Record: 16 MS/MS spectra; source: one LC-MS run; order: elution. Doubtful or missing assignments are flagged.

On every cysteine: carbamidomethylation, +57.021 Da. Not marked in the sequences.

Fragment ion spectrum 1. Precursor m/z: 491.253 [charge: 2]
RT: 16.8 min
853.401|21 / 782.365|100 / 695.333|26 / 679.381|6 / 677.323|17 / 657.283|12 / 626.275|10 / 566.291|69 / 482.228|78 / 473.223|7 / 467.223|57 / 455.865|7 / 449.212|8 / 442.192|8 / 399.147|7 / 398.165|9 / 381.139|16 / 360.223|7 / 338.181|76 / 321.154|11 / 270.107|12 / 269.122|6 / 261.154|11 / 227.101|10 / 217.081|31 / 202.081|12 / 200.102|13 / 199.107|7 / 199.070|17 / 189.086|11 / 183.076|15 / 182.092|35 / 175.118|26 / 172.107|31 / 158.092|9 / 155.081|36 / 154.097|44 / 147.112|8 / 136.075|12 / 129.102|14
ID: SNTGYVVNK
Assignment confidence: leaning, 80%
Also possible: anything else (doubtful, 20%)
Fragment annotation: y(1)-18 (129.102), imm Y (136.075), b(2) (202.081), y(2) (261.154), y(1) (147.112), y(3) (360.223), y(6) (679.381)

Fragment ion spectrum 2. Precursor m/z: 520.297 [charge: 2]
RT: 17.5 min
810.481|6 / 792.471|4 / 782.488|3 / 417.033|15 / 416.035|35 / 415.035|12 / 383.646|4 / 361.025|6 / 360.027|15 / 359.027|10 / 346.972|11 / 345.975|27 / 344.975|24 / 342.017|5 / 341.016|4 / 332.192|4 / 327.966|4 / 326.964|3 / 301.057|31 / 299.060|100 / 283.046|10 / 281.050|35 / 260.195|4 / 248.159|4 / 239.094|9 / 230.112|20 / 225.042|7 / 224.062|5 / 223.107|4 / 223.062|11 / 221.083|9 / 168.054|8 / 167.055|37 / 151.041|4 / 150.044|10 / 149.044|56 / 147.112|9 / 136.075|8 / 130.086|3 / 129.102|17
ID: none found

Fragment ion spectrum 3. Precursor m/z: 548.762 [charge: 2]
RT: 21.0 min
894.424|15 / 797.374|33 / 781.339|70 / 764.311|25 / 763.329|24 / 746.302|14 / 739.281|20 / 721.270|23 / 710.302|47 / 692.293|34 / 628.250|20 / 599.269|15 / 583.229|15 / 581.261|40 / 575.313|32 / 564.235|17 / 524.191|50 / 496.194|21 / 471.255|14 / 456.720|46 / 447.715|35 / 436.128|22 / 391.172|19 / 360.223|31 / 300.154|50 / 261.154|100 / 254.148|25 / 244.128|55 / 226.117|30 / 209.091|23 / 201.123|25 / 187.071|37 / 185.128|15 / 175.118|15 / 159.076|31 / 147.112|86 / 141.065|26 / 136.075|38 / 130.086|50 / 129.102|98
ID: ADIAESQVNK, carrying a sodium ion in place of a proton (+21.982 Da) at an undetermined site
Assignment confidence: fairly confident, 90%
Fragment annotation: y(2) (261.154), y(1)-18 (129.102), y(1) (147.112), y(2)-17 (244.128), y(1)-17 (130.086), b(3) (300.154), b(2) (187.071), y(7) (797.374), y(5) (575.313), y(3) (360.223), a(2) (159.076), y(4)-17 (471.255)

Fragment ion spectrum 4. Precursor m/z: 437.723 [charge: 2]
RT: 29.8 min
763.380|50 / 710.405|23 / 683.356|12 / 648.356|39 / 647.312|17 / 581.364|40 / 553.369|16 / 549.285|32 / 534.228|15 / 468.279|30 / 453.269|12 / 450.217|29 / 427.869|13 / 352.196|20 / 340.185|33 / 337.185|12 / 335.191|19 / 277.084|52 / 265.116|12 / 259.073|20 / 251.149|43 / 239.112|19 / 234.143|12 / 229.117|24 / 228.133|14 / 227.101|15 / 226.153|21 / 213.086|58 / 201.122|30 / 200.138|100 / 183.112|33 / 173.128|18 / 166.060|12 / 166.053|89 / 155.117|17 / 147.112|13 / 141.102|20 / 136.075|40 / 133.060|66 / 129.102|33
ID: NIIHTYN
Assignment confidence: tentative, 40%
Also possible: anything else (tentative, 60%)
Fragment annotation: a(2) (200.138), y(1) (133.060), imm Y (136.075), int IHT (352.196), y(5) (647.312), y(4) (534.228), b(2) (228.133)

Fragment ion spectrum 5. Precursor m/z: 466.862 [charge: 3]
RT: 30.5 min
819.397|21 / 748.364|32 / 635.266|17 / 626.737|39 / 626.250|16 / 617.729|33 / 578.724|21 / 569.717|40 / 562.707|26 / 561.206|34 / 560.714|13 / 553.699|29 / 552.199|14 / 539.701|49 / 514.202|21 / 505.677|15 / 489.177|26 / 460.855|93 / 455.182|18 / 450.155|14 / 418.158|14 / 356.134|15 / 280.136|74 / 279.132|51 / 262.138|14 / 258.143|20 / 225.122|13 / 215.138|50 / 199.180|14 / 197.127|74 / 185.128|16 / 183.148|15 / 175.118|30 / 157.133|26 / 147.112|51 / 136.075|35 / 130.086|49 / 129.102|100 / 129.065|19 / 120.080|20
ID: ELENEVENEQK plus a potassium ion in place of a proton (+37.956 Da), site not determined
Assignment confidence: tentative, 40%
Also possible: anything else (tentative, 60%)
Fragment annotation: y(1)-18 (129.102), p-18^3 (460.855), y(1) (147.112), a(2) (215.138), y(1)-17 (130.086), y(9)-18^2 (569.717), y(9)^2 (578.724), y(8)^2 (514.202), y(2)-17 (258.143), y(10)^2 (635.266), b(2)-18 (225.122)

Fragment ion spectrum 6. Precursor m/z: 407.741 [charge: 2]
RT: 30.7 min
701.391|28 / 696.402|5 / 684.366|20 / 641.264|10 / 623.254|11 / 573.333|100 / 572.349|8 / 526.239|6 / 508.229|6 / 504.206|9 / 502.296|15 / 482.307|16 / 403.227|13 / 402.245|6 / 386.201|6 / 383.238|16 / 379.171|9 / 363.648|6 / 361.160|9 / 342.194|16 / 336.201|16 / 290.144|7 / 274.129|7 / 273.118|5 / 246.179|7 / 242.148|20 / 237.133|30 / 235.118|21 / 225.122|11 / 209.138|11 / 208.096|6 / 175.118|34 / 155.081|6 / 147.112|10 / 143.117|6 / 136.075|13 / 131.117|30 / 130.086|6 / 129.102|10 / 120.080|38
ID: IQAVLDR
Assignment confidence: confident, 99%
Fragment annotation: y(5) (573.333), y(1) (175.118), y(6) (701.391), b(2) (242.148), y(6)-17 (684.366), y(6)-18^2 (342.194), y(4) (502.296), y(3) (403.227), b(2)-17 (225.122), y(2) (290.144), y(3)-17 (386.201), y(2)-17 (273.118)

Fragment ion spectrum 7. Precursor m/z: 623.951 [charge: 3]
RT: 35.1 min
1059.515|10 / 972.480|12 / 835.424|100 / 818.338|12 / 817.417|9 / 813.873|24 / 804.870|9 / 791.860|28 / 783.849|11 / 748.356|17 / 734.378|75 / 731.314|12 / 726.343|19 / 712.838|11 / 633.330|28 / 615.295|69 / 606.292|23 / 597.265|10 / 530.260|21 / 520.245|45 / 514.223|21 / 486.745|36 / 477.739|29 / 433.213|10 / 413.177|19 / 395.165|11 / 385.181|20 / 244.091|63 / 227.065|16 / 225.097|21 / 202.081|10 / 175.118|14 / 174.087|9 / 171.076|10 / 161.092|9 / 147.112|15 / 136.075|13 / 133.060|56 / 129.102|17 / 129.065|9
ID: DQMAATEQDKTPLQQK with a potassium ion in place of a proton (+37.956 Da) (unlocalised)
Assignment confidence: tentative, 40%
Also possible: anything else (tentative, 60%)
Fragment annotation: b(2) (244.091), y(14)^2 (813.873), y(13)^2 (748.356), y(1)-18 (129.102), b(2)-17 (227.065), y(1) (147.112), y(12)^2 (712.838), y(14)-18^2 (804.870)

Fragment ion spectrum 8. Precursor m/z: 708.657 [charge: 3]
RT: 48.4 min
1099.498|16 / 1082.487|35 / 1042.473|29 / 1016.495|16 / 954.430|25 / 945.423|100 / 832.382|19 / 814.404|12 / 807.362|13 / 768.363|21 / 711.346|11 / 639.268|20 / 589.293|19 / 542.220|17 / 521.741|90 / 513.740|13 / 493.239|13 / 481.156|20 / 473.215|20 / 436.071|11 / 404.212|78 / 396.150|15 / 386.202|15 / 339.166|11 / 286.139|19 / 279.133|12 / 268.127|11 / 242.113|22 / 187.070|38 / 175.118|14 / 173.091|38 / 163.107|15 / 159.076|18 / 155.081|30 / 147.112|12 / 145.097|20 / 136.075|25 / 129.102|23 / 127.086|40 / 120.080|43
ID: no peptide assigned

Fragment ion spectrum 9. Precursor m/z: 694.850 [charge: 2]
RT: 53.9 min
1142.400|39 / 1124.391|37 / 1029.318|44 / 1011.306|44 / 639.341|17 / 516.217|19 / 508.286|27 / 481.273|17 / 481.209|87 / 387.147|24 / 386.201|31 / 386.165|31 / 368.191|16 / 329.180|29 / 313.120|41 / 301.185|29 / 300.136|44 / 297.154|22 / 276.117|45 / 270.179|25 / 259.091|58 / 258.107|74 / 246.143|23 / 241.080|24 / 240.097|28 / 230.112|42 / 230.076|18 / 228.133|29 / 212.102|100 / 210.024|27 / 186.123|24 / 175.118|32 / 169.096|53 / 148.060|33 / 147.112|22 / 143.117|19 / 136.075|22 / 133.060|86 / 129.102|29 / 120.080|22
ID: ASAVGIGTTQVQQE
Assignment confidence: fairly confident, 90%
Fragment annotation: b(3)-18 (212.102), y(2)-18 (258.107), y(2)-17 (259.091), y(2) (276.117), b(3) (230.112), y(1) (148.060), y(3)-18 (386.165), b(5) (386.201), b(4) (329.180), a(4) (301.185), int AVG (228.133), int VGI (270.179), y(3)-17 (387.147), b(6)-18 (481.273), b(8)-18 (639.341), b(5)-18 (368.191)

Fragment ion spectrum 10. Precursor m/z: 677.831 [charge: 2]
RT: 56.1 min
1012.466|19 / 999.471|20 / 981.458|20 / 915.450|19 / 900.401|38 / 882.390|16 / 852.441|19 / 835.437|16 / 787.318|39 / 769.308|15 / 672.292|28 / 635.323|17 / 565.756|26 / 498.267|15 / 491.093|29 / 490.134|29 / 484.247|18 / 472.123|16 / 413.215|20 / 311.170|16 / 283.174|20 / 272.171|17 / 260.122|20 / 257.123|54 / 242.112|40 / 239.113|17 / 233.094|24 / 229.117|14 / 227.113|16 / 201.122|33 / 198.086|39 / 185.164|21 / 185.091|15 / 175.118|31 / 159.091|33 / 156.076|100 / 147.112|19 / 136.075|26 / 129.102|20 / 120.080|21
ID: EMEIQLNHANR
Assignment confidence: doubtful, 25%
Also possible: IDIPPYESYEK selected as M+1 (doubtful, 20%); anything else (tentative, 55%)
Fragment annotation for the first candidate: y(1) (175.118), a(2) (233.094), y(7) (852.441)

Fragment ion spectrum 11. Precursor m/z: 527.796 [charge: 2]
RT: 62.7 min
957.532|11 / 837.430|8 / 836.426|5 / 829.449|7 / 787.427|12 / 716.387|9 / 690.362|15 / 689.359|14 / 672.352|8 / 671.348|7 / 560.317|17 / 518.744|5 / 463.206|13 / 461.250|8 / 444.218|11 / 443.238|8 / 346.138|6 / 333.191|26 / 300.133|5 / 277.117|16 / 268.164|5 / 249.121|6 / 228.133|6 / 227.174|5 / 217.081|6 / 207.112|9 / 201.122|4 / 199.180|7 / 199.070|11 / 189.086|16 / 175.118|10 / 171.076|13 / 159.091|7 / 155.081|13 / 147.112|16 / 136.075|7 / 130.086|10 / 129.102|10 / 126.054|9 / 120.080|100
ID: PGLAEVIAER
Assignment confidence: fairly confident, 85%
Also possible: anything else (doubtful, 15%)
Fragment annotation: b(2) (155.081), y(7) (787.427), y(9) (957.532), y(1) (175.118), y(6) (716.387), b(3) (268.164)

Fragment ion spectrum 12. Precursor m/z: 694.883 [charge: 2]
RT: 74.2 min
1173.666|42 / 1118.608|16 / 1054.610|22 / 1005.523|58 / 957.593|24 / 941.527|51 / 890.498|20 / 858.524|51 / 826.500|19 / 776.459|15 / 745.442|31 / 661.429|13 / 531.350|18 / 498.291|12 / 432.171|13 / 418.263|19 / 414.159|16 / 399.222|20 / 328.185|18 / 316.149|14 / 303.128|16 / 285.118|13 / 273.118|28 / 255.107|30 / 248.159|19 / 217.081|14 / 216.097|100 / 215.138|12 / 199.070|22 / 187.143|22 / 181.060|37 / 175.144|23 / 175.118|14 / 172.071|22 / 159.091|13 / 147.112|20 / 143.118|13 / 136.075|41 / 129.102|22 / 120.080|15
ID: SQSEVIDVIAVTK
Assignment confidence: confident, 99%
Fragment annotation: b(2) (216.097), y(8) (858.524), y(11) (1173.666), y(7) (745.442), y(9) (957.593), y(1)-18 (129.102), b(2)-17 (199.070), y(1) (147.112), int DVIA (399.222), y(4) (418.263), y(2) (248.159), int VID (328.185), y(5) (531.350), b(4)-18 (414.159), b(3) (303.128), int SE (217.081), int SEV (316.149), b(3)-18 (285.118), b(4) (432.171)

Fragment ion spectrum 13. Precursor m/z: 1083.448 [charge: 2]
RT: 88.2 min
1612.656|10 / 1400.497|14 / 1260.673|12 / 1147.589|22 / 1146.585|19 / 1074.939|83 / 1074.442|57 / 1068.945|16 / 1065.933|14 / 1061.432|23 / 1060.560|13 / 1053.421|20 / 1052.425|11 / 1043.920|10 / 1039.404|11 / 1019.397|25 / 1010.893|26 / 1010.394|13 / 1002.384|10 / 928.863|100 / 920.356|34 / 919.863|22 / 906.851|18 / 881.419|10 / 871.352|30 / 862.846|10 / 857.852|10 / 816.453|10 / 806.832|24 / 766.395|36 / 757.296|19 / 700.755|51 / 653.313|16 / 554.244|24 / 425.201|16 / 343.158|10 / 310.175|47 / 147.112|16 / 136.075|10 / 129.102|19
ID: TSQNSELNNMQDLVEDYK with a calcium ion in place of two protons (+37.947 Da); the site is not settled
Assignment confidence: tentative, 40%
Also possible: anything else (tentative, 60%)
Fragment annotation: p-17^2 (1074.939), p-18^2 (1074.442), y(2) (310.175), y(6) (766.395), y(4) (554.244), y(1)-18 (129.102), y(5) (653.313), y(3) (425.201), y(1) (147.112), b(12) (1400.497), y(7) (881.419), b(14) (1612.656), imm Y (136.075)

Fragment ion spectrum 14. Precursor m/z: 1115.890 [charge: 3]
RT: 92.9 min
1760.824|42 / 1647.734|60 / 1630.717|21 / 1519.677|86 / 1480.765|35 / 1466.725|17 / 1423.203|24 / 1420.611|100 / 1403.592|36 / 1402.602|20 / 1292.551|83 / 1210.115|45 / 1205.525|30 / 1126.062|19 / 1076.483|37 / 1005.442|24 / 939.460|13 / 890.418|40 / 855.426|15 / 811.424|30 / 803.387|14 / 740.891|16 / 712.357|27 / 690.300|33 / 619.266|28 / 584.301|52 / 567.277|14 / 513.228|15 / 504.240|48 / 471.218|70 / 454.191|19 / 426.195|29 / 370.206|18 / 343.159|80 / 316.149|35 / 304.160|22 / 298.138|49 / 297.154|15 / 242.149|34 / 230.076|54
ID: NSLVSPAQ[Deamidated]EPAPLQTAMEPQTTVVHNATDGIK
Assignment confidence: tentative, 45%
Also possible: N[Deamidated]SLVSPAQEPAPLQTAMEPQTTVVHNATDGIK (doubtful, 10%); anything else (tentative, 45%)
Fragment annotation for the first candidate: b(3)-17 (298.138), y(23)^2 (1210.115), y(14) (1480.765), y(27)^2 (1423.203), y(21)^2 (1126.062), y(28)^2 (1466.725), y(14)^2 (740.891), y(8) (855.426), b(3)-18 (297.154)

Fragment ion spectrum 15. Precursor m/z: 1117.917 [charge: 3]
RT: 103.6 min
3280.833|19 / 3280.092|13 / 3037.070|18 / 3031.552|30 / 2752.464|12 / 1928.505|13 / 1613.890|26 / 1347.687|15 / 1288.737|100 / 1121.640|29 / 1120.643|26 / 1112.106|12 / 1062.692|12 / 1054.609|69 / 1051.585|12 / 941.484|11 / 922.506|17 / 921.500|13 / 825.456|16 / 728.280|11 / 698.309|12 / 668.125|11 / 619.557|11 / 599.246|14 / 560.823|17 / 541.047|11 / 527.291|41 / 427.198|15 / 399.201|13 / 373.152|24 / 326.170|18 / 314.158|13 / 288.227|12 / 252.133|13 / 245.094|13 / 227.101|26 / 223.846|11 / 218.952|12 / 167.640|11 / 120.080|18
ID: EPAFPELKPNLEPM[Oxidation]QPEVPAPVVGLQPPASR selected as M+1
Assignment confidence: doubtful, 35%
Also possible: EPAFPELKPNLEP[Oxidation]MQPEVPAPVVGLQPPASR selected as M+1 (doubtful, 20%); anything else (tentative, 45%)
Fragment annotation for the first candidate: y(13) (1288.737), y(5) (527.291), y(11)+i (1121.640), y(11) (1120.643), b(2) (227.101), y(16) (1613.890), int PM[Oxidation]Q (373.152), imm F (120.080), int PEV (326.170), y(11)^2 (560.823), y(8) (825.456), b(12)-18 (1347.687), b(4)-18 (427.198), int PM[Oxidation]QPE (599.246), int PNLEPM[Oxidation] (698.309)

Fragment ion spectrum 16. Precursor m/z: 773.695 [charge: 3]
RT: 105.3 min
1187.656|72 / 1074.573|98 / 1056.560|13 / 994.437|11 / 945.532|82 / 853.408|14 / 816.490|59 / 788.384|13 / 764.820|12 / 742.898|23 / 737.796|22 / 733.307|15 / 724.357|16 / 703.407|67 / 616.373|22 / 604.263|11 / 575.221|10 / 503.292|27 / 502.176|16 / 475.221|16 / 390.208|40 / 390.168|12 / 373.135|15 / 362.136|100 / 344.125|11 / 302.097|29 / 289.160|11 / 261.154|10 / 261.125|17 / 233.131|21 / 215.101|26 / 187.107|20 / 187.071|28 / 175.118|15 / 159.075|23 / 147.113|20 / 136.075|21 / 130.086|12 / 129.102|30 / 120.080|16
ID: no confident match

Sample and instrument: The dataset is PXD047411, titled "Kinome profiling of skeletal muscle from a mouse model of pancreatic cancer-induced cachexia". The sample was obtained from Mus musculus. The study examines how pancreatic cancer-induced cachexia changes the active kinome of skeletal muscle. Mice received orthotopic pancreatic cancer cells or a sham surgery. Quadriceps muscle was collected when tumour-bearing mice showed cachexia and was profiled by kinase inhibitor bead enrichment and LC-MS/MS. The sample: strain: C57BL/6J; material: quadriceps muscle; extract: multiplexed kinase inhibitor bead enrichment. Digestion protease: trypsin. Acquired on Q Exactive HF with HCD.